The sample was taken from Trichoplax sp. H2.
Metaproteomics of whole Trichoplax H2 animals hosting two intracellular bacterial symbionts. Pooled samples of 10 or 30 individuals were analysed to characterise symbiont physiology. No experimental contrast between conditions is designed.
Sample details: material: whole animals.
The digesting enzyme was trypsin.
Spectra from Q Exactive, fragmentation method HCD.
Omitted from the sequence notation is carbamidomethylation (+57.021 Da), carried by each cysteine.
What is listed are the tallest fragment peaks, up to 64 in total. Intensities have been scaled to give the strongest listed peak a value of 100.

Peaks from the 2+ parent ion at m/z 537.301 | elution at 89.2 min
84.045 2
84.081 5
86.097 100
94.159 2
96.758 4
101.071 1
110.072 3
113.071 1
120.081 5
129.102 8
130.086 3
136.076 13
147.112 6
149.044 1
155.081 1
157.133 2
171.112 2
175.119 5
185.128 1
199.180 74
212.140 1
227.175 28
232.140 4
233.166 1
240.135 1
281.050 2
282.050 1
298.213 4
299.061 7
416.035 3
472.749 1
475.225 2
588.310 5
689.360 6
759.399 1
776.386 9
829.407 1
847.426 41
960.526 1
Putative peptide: IIASTLNEGR, 99%
Modifications: none
Monoisotopic mass: 1072.5877 Da
Share of listed intensity explained: 79%
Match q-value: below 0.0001
Protein match: Short/branched chain specific acyl-CoA dehydrogenase, mitochondrial (TRIADDRAFT_33900, B3SDC7)
Position in protein: 226-235
Order not shown by the fragments: N7-E8
Peak labels: 86.097 immonium L/I | 199.180 a2 | 847.426 y8 | 227.175 b2 | 776.386 y7 | 689.360 y6 | 588.310 y5 | 175.119 y1 | 232.140 y2 | 298.213 b3 | 475.225 y4 | 84.045 immonium E-H2O | 157.133 int. IA-CO | 829.407 y8-H2O | 185.128 int. IA